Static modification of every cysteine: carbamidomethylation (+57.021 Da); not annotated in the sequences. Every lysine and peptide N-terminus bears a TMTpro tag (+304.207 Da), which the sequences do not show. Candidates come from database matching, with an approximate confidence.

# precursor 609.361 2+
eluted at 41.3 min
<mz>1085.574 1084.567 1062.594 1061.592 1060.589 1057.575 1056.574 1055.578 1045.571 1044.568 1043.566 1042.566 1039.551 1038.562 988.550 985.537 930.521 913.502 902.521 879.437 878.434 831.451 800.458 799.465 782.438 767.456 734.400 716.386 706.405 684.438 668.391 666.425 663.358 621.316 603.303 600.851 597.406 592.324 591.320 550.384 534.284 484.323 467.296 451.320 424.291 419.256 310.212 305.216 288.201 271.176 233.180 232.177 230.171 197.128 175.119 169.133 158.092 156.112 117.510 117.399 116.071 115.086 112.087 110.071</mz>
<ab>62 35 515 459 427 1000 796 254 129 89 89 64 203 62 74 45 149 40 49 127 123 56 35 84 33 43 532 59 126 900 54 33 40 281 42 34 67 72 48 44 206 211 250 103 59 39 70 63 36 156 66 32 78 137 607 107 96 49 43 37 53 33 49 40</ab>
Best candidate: NDSLPVLR (99%)
Elemental formula: C47[13C]7H93N13[15N]2O16; Calculated monoisotopic mass: 1216.7100 Da; From protein: Isoform 5 of Mitochondrial fission factor (MFF, Q9GZY8-5); Residues: 144-151; Taxon: Homo sapiens; Observed mass: 1216.707 Da
Fragment matches: R-NH3 immonium (112.087), y(1)-NH3 (158.092), y(1) (175.119), y(2)-NH3 (271.176), y(2) (288.201), intact tag (305.216), internal LPV (310.212), b(1) (419.256), y(4)-NH3 (467.296), y(4) (484.323), b(2) (534.284), y(5) (597.406), precursor-NH3++ (600.851), b(3)-H2O (603.303), b(3) (621.316), y(6)-H2O (666.425), y(6) (684.438), a(4) (706.405), b(4)-H2O (716.386), b(4) (734.400), y(7)-NH3 (782.438), y(7) (799.465), b(5) (831.451), a(6) (902.521), b(6) (930.521)

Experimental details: The sample was sourced from Homo sapiens. Experimental condition: material: cells. The protease here was trypsin. Precursors were fragmented using HCD.